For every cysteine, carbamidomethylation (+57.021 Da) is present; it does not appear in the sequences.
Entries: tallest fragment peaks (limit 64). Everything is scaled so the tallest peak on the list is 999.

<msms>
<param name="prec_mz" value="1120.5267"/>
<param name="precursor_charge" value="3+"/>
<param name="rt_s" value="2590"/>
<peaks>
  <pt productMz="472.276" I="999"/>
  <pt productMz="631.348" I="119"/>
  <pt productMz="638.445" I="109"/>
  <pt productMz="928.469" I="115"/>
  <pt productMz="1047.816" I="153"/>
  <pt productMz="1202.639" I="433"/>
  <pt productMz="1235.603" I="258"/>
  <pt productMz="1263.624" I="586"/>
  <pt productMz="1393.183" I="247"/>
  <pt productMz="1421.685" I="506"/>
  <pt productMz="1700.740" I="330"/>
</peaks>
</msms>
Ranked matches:
1. AESETGEEGPM[Oxidation]VTESDIQHIVSSWTGIPVEK selected as M+1 (less likely, 30%)
2. AESETGEEGPM[Oxidation]VTESDIQ[Deamidated]HIVSSWTGIPVEK (less likely, 25%)
3. other (about even, 45%)
Neutral mass: 3358.558 Da (M+1 peak)
Assignments, taking the likeliest candidate:
472.276 → y4
1263.624 → y23^2+
1202.639 → y11

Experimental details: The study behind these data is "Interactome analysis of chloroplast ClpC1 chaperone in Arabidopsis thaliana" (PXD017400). The sample originates from Arabidopsis thaliana. Conditions of this sample: material: rosette leaf, StrepTactin affinity eluate. The proteins had been digested by trypsin. MS instrument: Q Exactive.